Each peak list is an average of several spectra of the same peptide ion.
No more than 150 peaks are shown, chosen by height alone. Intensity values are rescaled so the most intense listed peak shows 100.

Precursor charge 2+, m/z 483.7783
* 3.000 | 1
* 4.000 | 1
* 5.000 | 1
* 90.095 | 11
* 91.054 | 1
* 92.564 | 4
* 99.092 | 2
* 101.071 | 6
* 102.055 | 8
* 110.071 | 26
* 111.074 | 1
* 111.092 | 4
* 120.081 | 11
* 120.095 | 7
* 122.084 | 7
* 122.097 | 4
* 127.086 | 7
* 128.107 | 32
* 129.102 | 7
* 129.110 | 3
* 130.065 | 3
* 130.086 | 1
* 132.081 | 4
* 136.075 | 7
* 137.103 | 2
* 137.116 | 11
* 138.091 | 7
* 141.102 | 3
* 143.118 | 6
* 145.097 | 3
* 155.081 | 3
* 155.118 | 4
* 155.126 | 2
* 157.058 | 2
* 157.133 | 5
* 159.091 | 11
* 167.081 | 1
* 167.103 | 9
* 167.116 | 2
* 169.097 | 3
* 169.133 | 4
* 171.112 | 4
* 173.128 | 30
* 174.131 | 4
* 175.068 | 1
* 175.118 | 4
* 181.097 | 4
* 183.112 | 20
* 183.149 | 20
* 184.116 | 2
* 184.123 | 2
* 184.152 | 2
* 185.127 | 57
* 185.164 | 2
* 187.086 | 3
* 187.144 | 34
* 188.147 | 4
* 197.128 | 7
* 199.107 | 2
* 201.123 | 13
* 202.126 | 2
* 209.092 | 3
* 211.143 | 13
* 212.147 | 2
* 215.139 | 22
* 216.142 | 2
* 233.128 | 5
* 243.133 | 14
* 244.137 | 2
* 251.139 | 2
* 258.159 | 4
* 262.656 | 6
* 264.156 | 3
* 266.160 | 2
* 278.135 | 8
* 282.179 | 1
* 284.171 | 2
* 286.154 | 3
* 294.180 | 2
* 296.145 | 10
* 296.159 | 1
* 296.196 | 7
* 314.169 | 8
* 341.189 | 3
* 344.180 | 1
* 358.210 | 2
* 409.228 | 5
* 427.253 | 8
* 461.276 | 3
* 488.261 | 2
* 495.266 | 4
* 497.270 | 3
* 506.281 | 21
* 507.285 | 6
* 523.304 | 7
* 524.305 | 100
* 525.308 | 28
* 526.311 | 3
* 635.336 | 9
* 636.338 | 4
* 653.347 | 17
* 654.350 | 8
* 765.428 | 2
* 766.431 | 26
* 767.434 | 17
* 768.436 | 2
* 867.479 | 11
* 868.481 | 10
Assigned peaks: y1 185.127, y2 314.169, y3 427.253, y4 524.305, y4²⁺ 262.656, y5 653.347, y6 766.431, y7 867.479, b2 201.123, y1-H2O 167.116, y2-H2O 296.159, y5-H2O 635.336, b2-H2O 183.112, b3-H2O 296.196, a2 173.128, internal PL-CO 183.149, internal TL-CO 187.144, internal TL-H2O 197.128, internal PL 211.143, internal TL 215.139, internal LE 243.133, internal TLE 344.180, imm(E) 102.055, a2 13C 174.131, b2-H2O 13C 184.116, internal PL-CO 13C 184.152, internal TL-CO 13C 188.147, b2 13C 202.126, internal PL 13C 212.147, internal TL 13C 216.142, internal LE 13C 244.137, y4 13C 525.308, y4 13C2 526.311, y5-H2O 13C 636.338, y5 13C 654.350, y6 13C 767.434, y6 13C2 768.436, y7 13C 868.481
Proposed peptide: VTLEPLER(+10)
Confidence: almost certain, 99%
Modifications: a heavy SILAC label on R8; Chemical formula: C36[13C]6H73N7[15N]4O14; Intensity explained: 60%; Bond coverage: 7 of 7

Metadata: Sample from Escherichia coli. Fragmentation type: HCD.